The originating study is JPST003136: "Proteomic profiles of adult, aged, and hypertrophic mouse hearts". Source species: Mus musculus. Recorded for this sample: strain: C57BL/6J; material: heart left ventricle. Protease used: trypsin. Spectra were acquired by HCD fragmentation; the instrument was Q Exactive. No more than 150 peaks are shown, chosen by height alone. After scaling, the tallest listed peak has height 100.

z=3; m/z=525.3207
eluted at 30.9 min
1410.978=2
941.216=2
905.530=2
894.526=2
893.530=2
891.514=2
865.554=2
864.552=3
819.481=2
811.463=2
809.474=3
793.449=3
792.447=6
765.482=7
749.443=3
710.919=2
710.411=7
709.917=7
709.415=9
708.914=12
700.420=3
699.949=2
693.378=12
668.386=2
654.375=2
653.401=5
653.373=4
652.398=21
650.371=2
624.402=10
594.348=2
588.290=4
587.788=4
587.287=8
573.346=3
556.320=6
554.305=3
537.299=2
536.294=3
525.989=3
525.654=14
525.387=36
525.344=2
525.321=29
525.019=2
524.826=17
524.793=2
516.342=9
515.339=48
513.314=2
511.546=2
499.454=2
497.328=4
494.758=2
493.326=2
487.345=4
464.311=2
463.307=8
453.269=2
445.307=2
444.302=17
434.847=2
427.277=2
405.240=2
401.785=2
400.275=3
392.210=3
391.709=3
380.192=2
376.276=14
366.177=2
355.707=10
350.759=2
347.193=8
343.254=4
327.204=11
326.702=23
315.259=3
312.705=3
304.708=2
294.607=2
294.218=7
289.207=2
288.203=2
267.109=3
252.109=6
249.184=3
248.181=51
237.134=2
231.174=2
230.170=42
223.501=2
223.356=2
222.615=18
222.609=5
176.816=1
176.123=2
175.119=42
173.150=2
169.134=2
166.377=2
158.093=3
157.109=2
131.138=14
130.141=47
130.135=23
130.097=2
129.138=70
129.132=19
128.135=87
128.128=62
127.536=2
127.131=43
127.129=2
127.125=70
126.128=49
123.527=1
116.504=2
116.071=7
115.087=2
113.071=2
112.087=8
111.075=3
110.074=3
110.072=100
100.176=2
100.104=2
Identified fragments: 175.119 y1 +R, 573.346 y4 +ELR, 355.707 y5^2 +H, 809.474 y6 +V, 405.240 y6^2, 343.254 b1 +(+229.16)-I, 444.302 b2 +T, 515.339 b3 +A, 652.398 b4 +H, 326.702 b4^2, 765.482 b5 +L, 864.552 b6 +V, 700.420 b10^2, 157.109 y1-H2O, 158.093 y1-NH3, 427.277 y3-NH3, 556.320 y4-NH3, 693.378 y5-NH3, 347.193 y5-NH3^2, 792.447 y6-NH3, 905.530 y7-NH3, 453.269 y7-NH3^2, 497.328 b3-H2O, 315.259 a1, 487.345 a3, 624.402 a4, 525.321 prec^3, 237.134 VH internal, 267.109 HE internal, 366.177 VHE internal, 380.192 HEL internal, 536.294 HELR internal, 110.072 Imm-H, 112.087 Imm-R-NH3, 230.170 intact tag, 126.128 tag reporter, 127.125 tag reporter, 127.129 tag reporter, 127.131 tag reporter, 128.128 tag reporter, 128.135 tag reporter, 129.132 tag reporter, 129.138 tag reporter, 130.135 tag reporter, 130.141 tag reporter, 131.138 tag reporter, 111.075 Imm-H iso1, 176.123 y1 iso1, 231.174 intact tag iso1, 327.204 b4^2 iso1, 445.307 b2 iso1, 516.342 b3 iso1, 525.654 prec^3 iso1, 525.989 prec^3 iso2, 537.299 HELR internal iso1, 653.401 b4 iso1, 793.449 y6-NH3 iso1, 865.554 b6 iso1
Putative IDs:
* (+229.16)-ITAHLVHELRR, almost certain
Mods: a TMT 6/10/11-plex tag on the N-terminus
Calculated mass: 1572.9415 Da
Intensity explained: 75%
Backbone bonds with an ion: 8 of 10
From protein: 3-ketoacyl-CoA thiolase, mitochondrial (Acaa2, Q8BWT1)
Protein's organism: Mus musculus
Measured neutral mass: 1572.940 Da
Order taken from the database: E8-R10